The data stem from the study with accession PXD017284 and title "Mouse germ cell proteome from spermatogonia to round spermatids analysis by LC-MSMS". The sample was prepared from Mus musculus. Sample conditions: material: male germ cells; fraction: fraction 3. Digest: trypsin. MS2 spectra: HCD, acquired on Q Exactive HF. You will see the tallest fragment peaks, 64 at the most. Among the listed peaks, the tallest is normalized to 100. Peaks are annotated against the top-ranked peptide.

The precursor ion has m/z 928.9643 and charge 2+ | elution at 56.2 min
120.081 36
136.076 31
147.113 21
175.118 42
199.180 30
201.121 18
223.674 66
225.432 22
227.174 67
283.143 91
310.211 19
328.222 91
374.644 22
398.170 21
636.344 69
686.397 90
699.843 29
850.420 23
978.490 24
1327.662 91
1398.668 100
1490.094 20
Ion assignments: [(175.118, "y1 +R"), (636.344, "y5"), (978.490, "y8 +QVD"), (1398.668, "y12"), (699.843, "y12²⁺"), (227.174, "b2 +IL"), (328.222, "b3 +T"), (310.211, "b3-H2O"), (199.180, "a2"), (136.076, "immonium Y")]
Sequences that fit:
- ILTMPEGHQVDLQGYR [fairly high]
Modified residues: none
Elemental formula: C81H129N23O25S
Theoretical neutral mass: 1855.9251 Da
Intensity explained: 49%
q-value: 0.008
Measured neutral mass: 1855.914 Da
Residues the ladder does not order: P5-H8, Q9-D11, L12-Y15